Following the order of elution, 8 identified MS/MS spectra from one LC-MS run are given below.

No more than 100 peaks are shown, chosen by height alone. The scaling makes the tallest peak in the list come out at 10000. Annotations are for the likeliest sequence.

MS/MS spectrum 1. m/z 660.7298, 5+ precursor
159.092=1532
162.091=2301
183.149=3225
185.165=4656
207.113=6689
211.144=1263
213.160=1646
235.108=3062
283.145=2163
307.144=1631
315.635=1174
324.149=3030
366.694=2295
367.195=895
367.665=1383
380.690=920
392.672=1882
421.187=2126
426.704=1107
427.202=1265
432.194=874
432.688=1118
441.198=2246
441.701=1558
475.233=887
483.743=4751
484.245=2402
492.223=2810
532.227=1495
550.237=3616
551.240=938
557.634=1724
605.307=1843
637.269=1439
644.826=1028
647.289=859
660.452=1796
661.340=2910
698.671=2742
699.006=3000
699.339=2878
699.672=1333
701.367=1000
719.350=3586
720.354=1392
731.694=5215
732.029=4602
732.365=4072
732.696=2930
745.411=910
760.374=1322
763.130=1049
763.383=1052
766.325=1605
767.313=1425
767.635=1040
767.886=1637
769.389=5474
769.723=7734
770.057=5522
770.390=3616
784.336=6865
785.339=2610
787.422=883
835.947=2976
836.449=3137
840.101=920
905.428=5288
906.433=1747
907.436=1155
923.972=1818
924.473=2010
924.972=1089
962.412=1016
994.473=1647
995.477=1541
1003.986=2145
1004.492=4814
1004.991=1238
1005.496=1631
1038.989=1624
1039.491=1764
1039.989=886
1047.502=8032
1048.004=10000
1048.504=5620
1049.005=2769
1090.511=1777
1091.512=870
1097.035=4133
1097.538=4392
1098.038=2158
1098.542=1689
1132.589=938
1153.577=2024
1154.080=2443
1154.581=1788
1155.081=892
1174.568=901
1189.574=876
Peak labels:
307.144 y2
421.187 y3
492.223 y4
605.307 y5
719.350 y6
905.428 y7
1004.492 y8
1132.589 y9
923.972 y15++
1003.986 y16++
1047.502 y17++
698.671 y17+++
1097.035 y18++
731.694 y18+++
1153.577 y19++
769.389 y19+++
235.108 b2
784.336 b7
392.672 b7++
441.198 b8++
994.473 b9
1038.989 y17-NH3++
766.325 b7-H2O
767.313 b7-NH3
432.194 b8-H2O++
432.688 b8-NH3++
207.113 a2
183.149 int PI-CO
185.165 int IV-CO
211.144 int PI
213.160 int IV
550.237 int PNHSN
647.289 int PNHSNP
159.092 immonium W
441.701 b8++ 13C
551.240 int PNHSN 13C
699.006 y17+++ 13C
699.339 y17+++ 13C2
699.672 y17+++ 13C3
720.354 y6 13C
732.029 y18+++ 13C
732.365 y18+++ 13C2
732.696 y18+++ 13C3
769.723 y19+++ 13C
770.057 y19+++ 13C2
770.390 y19+++ 13C3
785.339 b7 13C
906.433 y7 13C
907.436 y7 13C2
924.473 y15++ 13C
924.972 y15++ 13C2
995.477 b9 13C
1005.496 y8 13C
1039.491 y17-NH3++ 13C
1039.989 y17-NH3++ 13C2
1048.004 y17++ 13C
1048.504 y17++ 13C2
1049.005 y17++ 13C3
1097.538 y18++ 13C
1098.038 y18++ 13C2
1098.542 y18++ 13C3
1154.080 y19++ 13C
1154.581 y19++ 13C2
1155.081 y19++ 13C3
Putative IDs: {"FSPNHSNPIIVSC(cam)GWDRTVKVWNLANC(cam)K": "firm"}
Protein match: Small ribosomal subunit protein RACK1 (Rack1, O18640); Residues: 157-184

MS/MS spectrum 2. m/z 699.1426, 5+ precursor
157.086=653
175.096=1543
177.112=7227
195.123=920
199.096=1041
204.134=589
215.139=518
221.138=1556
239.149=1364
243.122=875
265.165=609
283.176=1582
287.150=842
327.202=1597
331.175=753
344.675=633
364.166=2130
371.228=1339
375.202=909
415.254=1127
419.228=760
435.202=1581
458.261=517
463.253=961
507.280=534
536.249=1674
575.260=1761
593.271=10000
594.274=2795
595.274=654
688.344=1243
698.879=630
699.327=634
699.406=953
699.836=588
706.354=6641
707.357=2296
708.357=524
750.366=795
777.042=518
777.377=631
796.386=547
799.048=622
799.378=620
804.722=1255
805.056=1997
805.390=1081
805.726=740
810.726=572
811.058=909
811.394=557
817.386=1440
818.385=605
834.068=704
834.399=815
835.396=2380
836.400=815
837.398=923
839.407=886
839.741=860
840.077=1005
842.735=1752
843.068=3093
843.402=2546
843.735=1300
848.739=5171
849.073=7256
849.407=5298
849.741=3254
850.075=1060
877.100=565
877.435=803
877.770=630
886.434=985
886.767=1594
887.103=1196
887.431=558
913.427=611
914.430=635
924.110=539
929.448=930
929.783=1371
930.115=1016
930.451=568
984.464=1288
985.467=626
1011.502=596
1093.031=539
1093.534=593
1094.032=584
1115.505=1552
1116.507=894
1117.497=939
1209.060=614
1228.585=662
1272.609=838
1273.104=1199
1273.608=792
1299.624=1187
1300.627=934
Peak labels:
204.134 y2
364.166 y3
435.202 y4
536.249 y5
593.271 y6
706.354 y7
835.396 y8
458.261 b4
750.366 b6
913.427 b7
984.464 b8
1115.505 b9
1228.585 b10
1299.624 b11
1011.502 b17++
1093.031 b18++
777.042 b20+++
810.726 b21+++
1272.609 b22++
848.739 b22+++
886.434 b23+++
929.448 b24+++
575.260 y6-H2O
688.344 y7-H2O
344.675 y7-H2O++
817.386 y8-H2O
594.274 y6 13C
595.274 y6 13C2
707.357 y7 13C
708.357 y7 13C2
777.377 b20+++ 13C
811.058 b21+++ 13C
811.394 b21+++ 13C2
818.385 y8-H2O 13C
836.400 y8 13C
849.073 b22+++ 13C
849.407 b22+++ 13C2
849.741 b22+++ 13C3
886.767 b23+++ 13C
887.103 b23+++ 13C2
887.431 b23+++ 13C3
914.430 b7 13C
929.783 b24+++ 13C
930.115 b24+++ 13C2
930.451 b24+++ 13C3
985.467 b8 13C
1093.534 b18++ 13C
1094.032 b18++ 13C2
1116.507 b9 13C
1273.104 b22++ 13C
1273.608 b22++ 13C2
1300.627 b11 13C
Putative IDs: {"KSEIEYYAMLAKTEVQHYSGTNIELGTAC(cam)GK": "firm"}

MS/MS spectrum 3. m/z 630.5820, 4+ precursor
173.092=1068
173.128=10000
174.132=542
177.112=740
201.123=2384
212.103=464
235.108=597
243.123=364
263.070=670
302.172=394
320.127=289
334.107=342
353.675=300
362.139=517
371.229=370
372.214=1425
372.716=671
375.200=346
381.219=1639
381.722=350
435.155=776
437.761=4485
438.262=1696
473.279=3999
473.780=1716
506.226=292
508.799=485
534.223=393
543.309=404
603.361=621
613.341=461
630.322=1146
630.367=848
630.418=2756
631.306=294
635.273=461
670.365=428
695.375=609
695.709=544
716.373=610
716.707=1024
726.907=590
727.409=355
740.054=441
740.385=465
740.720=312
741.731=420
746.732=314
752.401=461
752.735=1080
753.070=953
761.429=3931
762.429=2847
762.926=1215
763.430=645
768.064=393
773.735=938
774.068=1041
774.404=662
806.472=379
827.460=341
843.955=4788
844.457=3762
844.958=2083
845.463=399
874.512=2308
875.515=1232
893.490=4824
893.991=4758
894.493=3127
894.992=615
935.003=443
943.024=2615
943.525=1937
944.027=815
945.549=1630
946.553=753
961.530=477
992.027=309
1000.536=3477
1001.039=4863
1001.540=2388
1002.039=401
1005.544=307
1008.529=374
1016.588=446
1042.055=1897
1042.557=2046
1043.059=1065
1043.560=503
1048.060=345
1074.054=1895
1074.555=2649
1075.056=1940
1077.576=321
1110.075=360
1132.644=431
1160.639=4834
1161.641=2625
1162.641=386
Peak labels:
670.365 y12++
726.907 y13++
843.955 y15++
893.490 y16++
943.024 y17++
1000.536 y18++
1074.054 y19++
716.373 y19+++
740.054 y20+++
773.735 y21+++
201.123 b2
302.172 b3
635.273 b6
992.027 y18-NH3++
1042.055 y19-CH4SO++
173.128 a2
320.127 int TAM(ox)
334.107 int AM(ox)D
362.139 int M(ox)DV
435.155 int TAM(ox)D
174.132 a2 13C
716.707 y19+++ 13C
727.409 y13++ 13C
740.385 y20+++ 13C
740.720 y20+++ 13C2
774.068 y21+++ 13C
774.404 y21+++ 13C2
844.457 y15++ 13C
844.958 y15++ 13C2
845.463 y15++ 13C3
893.991 y16++ 13C
894.493 y16++ 13C2
894.992 y16++ 13C3
943.525 y17++ 13C
944.027 y17++ 13C2
1001.039 y18++ 13C
1001.540 y18++ 13C2
1002.039 y18++ 13C3
1042.557 y19-CH4SO++ 13C
1043.059 y19-CH4SO++ 13C2
1043.560 y19-CH4SO++ 13C3
1074.555 y19++ 13C
1075.056 y19++ 13C2
Putative IDs: {"TVTAM(ox)DVVYALKRQGRTLYGFGG": "good"}
Protein match: Histone H4 (His4, P84040); Residues: 81-103

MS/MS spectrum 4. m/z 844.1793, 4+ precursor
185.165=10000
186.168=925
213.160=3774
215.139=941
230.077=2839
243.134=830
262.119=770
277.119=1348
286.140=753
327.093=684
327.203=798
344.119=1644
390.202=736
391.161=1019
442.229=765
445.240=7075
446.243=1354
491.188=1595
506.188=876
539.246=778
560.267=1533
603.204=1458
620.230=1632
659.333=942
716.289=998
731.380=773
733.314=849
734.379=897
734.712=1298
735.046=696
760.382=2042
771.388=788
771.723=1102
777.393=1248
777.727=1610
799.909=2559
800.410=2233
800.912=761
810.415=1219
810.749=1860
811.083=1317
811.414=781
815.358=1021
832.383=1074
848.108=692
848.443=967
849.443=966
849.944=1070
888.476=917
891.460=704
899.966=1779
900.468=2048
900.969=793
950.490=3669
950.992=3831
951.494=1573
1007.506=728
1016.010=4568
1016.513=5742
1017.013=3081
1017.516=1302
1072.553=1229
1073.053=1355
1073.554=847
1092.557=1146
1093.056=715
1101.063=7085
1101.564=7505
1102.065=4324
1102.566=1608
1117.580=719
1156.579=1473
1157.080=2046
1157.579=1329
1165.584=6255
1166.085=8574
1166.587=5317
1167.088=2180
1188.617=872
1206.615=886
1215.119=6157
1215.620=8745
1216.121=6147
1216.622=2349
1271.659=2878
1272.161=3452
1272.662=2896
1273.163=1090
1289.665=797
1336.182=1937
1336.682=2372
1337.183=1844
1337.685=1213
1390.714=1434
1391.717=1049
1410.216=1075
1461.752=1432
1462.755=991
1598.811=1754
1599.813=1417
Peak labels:
445.240 y5
560.267 y6
659.333 y7
760.382 y8
888.476 y9
1117.580 y11
1188.617 y12
1289.665 y13
1390.714 y14
1461.752 y15
731.380 y15++
1598.811 y16
799.909 y16++
899.966 y18++
950.490 y19++
1016.010 y20++
1072.553 y21++
1101.063 y22++
734.379 y22+++
1165.584 y23++
777.393 y23+++
1215.119 y24++
810.415 y24+++
1271.659 y25++
848.108 y25+++
1336.182 y26++
213.160 b2
327.203 b3
442.229 b4
832.383 b7
1007.506 y20-NH3++
1092.557 y22-NH3++
1156.579 y23-H2O++
539.246 b5-NH3
815.358 b7-NH3
185.165 a2
215.139 int EI-CO
230.077 int ND
243.134 int EI
262.119 int NF
277.119 int FE
286.140 int VEG
344.119 int NDN
390.202 int FEI
391.161 int NFE
491.188 int NDNF
506.188 int DNFE
186.168 a2 13C
446.243 y5 13C
734.712 y22+++ 13C
735.046 y22+++ 13C2
777.727 y23+++ 13C
800.410 y16++ 13C
800.912 y16++ 13C2
810.749 y24+++ 13C
811.083 y24+++ 13C2
811.414 y24+++ 13C3
848.443 y25+++ 13C
900.468 y18++ 13C
900.969 y18++ 13C2
950.992 y19++ 13C
951.494 y19++ 13C2
1016.513 y20++ 13C
1017.013 y20++ 13C2
1017.516 y20++ 13C3
1073.053 y21++ 13C
1073.554 y21++ 13C2
1093.056 y22-NH3++ 13C
1101.564 y22++ 13C
1102.065 y22++ 13C2
1102.566 y22++ 13C3
1157.080 y23-H2O++ 13C
1157.579 y23-H2O++ 13C2
1166.085 y23++ 13C
1166.587 y23++ 13C2
1167.088 y23++ 13C3
1215.620 y24++ 13C
1216.121 y24++ 13C2
1216.622 y24++ 13C3
1272.161 y25++ 13C
1272.662 y25++ 13C2
1273.163 y25++ 13C3
1336.682 y26++ 13C
1337.183 y26++ 13C2
1337.685 y26++ 13C3
1391.717 y14 13C
1462.755 y15 13C
1599.813 y16 13C
Putative IDs: {"VINDNFEIVEGLMTTVHATTATQKTVDGPSGK": "firm"}

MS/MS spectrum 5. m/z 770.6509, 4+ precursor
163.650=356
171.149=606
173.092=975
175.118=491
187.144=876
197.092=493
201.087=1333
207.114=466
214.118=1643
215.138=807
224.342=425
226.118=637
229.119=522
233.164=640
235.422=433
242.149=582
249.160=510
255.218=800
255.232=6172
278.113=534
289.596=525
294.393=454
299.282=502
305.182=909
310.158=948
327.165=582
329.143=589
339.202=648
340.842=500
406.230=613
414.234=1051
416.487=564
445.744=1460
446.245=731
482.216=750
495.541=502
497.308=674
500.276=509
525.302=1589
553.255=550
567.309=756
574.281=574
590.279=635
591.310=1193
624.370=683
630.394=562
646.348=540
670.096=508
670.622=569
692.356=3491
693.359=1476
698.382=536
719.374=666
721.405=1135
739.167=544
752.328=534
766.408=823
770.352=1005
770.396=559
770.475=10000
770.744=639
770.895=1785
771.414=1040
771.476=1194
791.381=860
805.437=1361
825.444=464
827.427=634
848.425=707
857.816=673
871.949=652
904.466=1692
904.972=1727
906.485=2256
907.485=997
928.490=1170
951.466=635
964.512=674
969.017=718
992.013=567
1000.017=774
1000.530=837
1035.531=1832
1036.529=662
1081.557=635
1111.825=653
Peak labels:
305.182 y3
406.230 y4
591.310 y6
692.356 y7
805.437 y8
906.485 y9
1035.531 y10
1000.017 y19++
214.118 b2
1081.557 b9
574.281 y6-NH3
197.092 b2-NH3
693.359 y7 13C
907.485 y9 13C
1036.529 y10 13C
Putative IDs: {"VNYETTLFIVASKTFTTQETITNATSAK": "good"}
Protein match: Glucose-6-phosphate isomerase (Pgi, P52029); Residues: 203-230

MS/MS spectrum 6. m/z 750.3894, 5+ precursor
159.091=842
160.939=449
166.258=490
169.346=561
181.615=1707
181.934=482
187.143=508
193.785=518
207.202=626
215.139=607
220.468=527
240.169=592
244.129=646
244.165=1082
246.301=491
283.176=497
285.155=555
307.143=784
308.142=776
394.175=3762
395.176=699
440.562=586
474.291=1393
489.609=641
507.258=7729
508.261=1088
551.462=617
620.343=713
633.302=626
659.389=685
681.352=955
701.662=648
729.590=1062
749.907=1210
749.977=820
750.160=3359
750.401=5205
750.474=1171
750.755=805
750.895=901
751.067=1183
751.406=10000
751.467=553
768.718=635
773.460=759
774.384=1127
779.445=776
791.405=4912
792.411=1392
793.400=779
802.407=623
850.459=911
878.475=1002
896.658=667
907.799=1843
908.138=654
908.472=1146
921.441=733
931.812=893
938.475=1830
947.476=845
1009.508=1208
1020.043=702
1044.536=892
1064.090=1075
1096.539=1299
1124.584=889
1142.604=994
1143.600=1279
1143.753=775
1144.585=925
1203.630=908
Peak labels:
307.143 y2
394.175 y3
507.258 y4
620.343 y5
791.405 y7
938.475 y8
1009.508 y9
1096.539 y10
244.129 b3
850.459 b16++
774.384 y7-NH3
921.441 y8-NH3
285.155 int GNI
395.176 y3 13C
508.261 y4 13C
792.411 y7 13C
Putative IDs: {"SGVGNVFIKNLDRAIDNKAIYDTFSAFGNILSC(cam)K": "good"}
Protein match: Polyadenylate-binding protein (pAbp, P21187); Residues: 87-120

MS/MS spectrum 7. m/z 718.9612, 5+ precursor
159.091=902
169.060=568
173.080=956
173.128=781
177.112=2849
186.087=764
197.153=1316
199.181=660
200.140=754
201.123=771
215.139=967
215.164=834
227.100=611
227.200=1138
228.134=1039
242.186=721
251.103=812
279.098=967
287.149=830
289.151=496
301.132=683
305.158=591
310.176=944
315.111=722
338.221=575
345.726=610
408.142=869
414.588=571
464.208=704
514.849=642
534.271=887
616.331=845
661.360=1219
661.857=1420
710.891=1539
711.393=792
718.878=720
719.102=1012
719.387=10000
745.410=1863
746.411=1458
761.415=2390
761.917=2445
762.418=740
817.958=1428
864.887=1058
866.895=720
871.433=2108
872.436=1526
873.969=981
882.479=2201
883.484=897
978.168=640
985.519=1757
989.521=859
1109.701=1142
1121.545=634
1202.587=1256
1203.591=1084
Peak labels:
310.176 y2
661.360 y11++
710.891 y12++
761.415 y13++
817.958 y14++
882.479 y15++
989.521 y17++
279.098 b2
408.142 b3
864.887 b15++
873.969 y15-NH3++
251.103 a2
661.857 y11++ 13C
711.393 y12++ 13C
761.917 y13++ 13C
762.418 y13++ 13C2
Putative IDs: {"YDEMVEAMKKVASMDVELTVEERNLLSVAYK": "good"}

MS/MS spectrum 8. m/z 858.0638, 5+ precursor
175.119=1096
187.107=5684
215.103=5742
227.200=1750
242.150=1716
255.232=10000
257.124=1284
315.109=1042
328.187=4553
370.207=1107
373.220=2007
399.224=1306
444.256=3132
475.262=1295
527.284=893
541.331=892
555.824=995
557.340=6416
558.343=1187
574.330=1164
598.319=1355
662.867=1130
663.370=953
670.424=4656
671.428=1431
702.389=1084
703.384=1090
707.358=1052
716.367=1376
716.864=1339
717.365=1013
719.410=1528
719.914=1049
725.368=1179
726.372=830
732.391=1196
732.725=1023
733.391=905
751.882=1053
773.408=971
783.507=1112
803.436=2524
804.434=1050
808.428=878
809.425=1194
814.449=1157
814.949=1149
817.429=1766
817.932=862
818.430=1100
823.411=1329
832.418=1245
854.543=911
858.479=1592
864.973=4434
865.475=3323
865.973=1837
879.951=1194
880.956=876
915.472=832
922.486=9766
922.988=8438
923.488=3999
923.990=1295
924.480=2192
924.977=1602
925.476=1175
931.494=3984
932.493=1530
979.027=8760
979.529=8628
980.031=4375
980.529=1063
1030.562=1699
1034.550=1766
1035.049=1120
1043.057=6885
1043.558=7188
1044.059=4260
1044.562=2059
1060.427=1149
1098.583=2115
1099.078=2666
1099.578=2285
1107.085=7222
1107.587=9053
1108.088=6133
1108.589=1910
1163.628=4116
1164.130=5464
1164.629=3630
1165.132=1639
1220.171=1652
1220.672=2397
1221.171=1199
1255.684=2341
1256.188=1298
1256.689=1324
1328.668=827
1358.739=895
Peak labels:
175.119 y1
373.220 y3
444.256 y4
557.340 y5
670.424 y6
783.507 y7
854.543 y8
814.449 y14++
864.973 y15++
922.486 y16++
979.027 y17++
1043.057 y18++
1107.085 y19++
1163.628 y20++
1220.171 y21++
1255.684 y22++
215.103 b2
328.187 b3
399.224 b4
527.284 b5
598.319 b6
1328.668 b14
832.418 b17++
924.480 b19++
1034.550 y18-NH3++
1098.583 y19-NH3++
823.411 b17-H2O++
879.951 b18-H2O++
915.472 b19-H2O++
187.107 a2
242.150 int LQ
257.124 int QQ
370.207 int LQQ
558.343 y5 13C
671.428 y6 13C
814.949 y14++ 13C
865.475 y15++ 13C
865.973 y15++ 13C2
922.988 y16++ 13C
923.488 y16++ 13C2
923.990 y16++ 13C3
924.977 b19++ 13C
925.476 b19++ 13C2
979.529 y17++ 13C
980.031 y17++ 13C2
980.529 y17++ 13C3
1035.049 y18-NH3++ 13C
1043.558 y18++ 13C
1044.059 y18++ 13C2
1044.562 y18++ 13C3
1099.078 y19-NH3++ 13C
1099.578 y19-NH3++ 13C2
1107.587 y19++ 13C
1108.088 y19++ 13C2
1108.589 y19++ 13C3
1164.130 y20++ 13C
1164.629 y20++ 13C2
1165.132 y20++ 13C3
1220.672 y21++ 13C
1221.171 y21++ 13C2
1256.188 y22++ 13C
1256.689 y22++ 13C2
Putative IDs: {"DVIAQAQSGTGKTATFSIAILQQIDTSIREC(cam)QALILAPTR": "firm"}

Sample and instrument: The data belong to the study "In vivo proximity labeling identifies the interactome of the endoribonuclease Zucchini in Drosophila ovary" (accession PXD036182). Derived from Drosophila melanogaster. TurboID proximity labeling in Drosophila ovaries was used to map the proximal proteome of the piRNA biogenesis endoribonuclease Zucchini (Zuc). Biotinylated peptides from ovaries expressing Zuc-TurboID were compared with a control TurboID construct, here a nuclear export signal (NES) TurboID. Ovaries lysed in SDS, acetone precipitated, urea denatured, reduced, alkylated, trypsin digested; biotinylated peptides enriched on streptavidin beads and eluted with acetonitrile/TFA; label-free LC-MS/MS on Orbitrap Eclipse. Conditions of this sample: material: ovary; extract: streptavidin-enriched biotinylated peptides. Digestion was done with trypsin. Acquired on Orbitrap Eclipse with HCD.